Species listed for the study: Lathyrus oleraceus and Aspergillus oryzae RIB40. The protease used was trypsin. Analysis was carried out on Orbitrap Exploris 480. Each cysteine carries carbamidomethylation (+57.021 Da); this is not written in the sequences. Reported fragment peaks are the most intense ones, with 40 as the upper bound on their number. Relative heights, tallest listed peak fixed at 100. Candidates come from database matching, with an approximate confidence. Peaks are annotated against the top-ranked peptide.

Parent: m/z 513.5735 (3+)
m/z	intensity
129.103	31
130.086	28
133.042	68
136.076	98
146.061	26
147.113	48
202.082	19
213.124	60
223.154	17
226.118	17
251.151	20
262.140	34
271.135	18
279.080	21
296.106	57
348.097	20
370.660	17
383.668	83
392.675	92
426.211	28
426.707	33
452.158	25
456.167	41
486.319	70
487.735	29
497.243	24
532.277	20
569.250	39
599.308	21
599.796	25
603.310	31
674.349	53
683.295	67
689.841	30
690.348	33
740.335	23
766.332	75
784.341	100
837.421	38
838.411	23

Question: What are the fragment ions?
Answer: 147.113 [y1 +K], 262.140 [y2 +D], 532.277 [y5 +GNV], 603.310 [y6 +A], 674.349 [y7 +A], 837.421 [y8 +Y], 487.735 [y9^2 +H], 689.841 [y12^2 +YQL], 452.158 [b3 +CYQ], 129.103 [y1-H2O], 130.086 [y1-NH3], 599.308 [y11-H2O^2], 599.796 [y11-NH3^2], 133.042 [a1], 296.106 [a2], 136.076 [Y immonium], 690.348 [y12^2 isotope]

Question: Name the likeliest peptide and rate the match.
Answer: CYQLHYAAGNVDK
Probability correct: 99%
Alternative assignments: none close

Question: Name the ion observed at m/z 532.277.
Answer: m/z 532.277 represents y5, namely the last 5 residues (GNVDK), charge 1+.